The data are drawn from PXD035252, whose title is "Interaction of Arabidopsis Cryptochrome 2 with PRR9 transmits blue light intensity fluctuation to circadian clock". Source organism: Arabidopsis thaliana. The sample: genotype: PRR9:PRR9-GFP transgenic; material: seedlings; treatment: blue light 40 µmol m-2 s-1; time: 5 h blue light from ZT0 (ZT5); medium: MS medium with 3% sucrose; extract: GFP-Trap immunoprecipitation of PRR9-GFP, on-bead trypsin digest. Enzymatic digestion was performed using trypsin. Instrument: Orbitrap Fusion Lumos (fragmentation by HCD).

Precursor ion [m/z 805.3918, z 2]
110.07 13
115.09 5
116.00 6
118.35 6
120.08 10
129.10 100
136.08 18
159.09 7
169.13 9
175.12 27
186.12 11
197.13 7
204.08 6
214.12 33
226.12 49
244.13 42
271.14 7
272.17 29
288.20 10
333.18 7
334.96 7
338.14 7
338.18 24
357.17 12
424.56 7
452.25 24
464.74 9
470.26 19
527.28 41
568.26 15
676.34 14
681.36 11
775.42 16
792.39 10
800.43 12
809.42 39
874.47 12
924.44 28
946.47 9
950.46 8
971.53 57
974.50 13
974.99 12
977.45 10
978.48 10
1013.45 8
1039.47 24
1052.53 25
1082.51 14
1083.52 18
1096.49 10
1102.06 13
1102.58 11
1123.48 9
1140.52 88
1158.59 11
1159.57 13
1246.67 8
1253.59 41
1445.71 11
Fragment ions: 175.12 (y1 +R), 338.18 (y2 +Y), 568.26 (y4 +TE), 681.36 (y5 +I), 809.42 (y6 +Q), 924.44 (y7 +D), 1039.47 (y8 +D), 1140.52 (y9 +T), 1253.59 (y10 +L), 357.17 (b3 +(+42.01)-ADK), 470.26 (b4 +L), 792.39 (y6-NH3), 1123.48 (y9-NH3), 452.25 (b4-H2O), 136.08 (Imm-Y)
Best hit: (+42.01)-ADKLTDDQITEYR
ID confidence: 0.99
Modifications: acetylation on the N-terminus | Molecular formula: C68H108N18O27 | Calculated monoisotopic mass: 1608.7631 Da | Intensity explained: 34% | Cleavages seen: 9 of 12 | Neutral mass: 1608.769 Da